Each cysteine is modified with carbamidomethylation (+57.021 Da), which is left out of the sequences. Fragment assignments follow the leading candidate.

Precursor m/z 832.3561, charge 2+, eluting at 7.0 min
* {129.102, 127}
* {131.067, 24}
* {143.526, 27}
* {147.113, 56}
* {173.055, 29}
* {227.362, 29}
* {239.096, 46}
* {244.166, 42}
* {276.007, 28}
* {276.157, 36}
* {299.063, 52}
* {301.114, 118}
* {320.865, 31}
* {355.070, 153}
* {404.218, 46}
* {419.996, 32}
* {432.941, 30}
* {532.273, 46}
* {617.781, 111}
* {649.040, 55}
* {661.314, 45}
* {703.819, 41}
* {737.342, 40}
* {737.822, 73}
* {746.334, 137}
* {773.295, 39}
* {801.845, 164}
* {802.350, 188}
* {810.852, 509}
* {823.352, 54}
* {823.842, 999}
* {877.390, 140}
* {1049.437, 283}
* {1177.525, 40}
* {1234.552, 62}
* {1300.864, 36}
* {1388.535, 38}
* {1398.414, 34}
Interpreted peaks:
- 823.842: prec-NH3++
- 1049.437: y9
- 877.390: y7
- 746.334: y13++
- 129.102: y1-H2O
- 301.114: b2
- 617.781: y11++
- 737.822: y13-NH3++
- 1234.552: y11
- 147.113: y1
- 823.352: prec-H2O++
- 404.218: y3
- 532.273: y4
- 661.314: y5
- 1177.525: y10
- 276.157: y2
- 173.055: b1
Best match: [Carbamyl]-EQEGKGDSEEQQEK (0.99)
Formula: C64H102N20O32
Precursor mass error: +0.4 ppm
Matched intensity: 59%
Bonds covered: 11 of 13
Protein match: AT-rich interactive domain-containing protein 1B (ARID1B, Q8NFD5)
Protein's organism: Homo sapiens
Residues whose order the peaks leave open: G6-D7, S8-E9

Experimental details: This one is from Homo sapiens. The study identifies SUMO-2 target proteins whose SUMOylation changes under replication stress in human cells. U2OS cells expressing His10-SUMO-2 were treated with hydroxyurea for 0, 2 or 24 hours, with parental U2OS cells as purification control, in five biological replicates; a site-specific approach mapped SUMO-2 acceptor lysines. Conditions of this sample: strain: U2OS; treatment: hydroxyurea; time: 24 h; extract: His10-SUMO-2 conjugate purification (denaturing). Proteolytic enzyme: trypsin. Fragmentation | HCD.